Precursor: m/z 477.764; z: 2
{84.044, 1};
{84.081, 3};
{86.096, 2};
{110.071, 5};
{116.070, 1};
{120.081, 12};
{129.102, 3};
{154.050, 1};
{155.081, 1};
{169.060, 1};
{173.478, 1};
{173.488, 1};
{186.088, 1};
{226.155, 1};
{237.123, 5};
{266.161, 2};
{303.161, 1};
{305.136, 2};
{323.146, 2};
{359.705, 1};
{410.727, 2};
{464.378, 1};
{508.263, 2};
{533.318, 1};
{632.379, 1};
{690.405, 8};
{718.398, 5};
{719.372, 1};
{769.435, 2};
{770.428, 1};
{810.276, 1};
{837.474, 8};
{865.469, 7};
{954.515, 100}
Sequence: GQHKGPIFA
Reliability: 99%
Mods: none
Share of listed intensity explained: 89%
Observed mass: 953.513 Da
Order taken from the database: G1-Q2, K4-G5
Fragment annotation:
84.044 imm Q-NH3
84.081 imm K-NH3
86.096 imm L/I
110.071 imm H
120.081 imm F
169.060 b2-NH3
186.088 b2
237.123 y2
303.161 b6^2
305.136 b3-H2O
323.146 b3
359.705 b7^2
508.263 b5
632.379 y6
690.405 a7
718.398 b7
769.435 y7
837.474 a8
865.469 b8
954.515 parent

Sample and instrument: The sample was prepared from Homo sapiens. Experimental condition: run type: fraction series; strain: SK-N-MC expressing HLA-A*02:01; material: cells; health: Ewing sarcoma; treatment: untreated; extract: HLA class I peptides (bb7.2 immunoprecipitation); fraction: 6. Protease: none. Spectra were acquired on Orbitrap Fusion.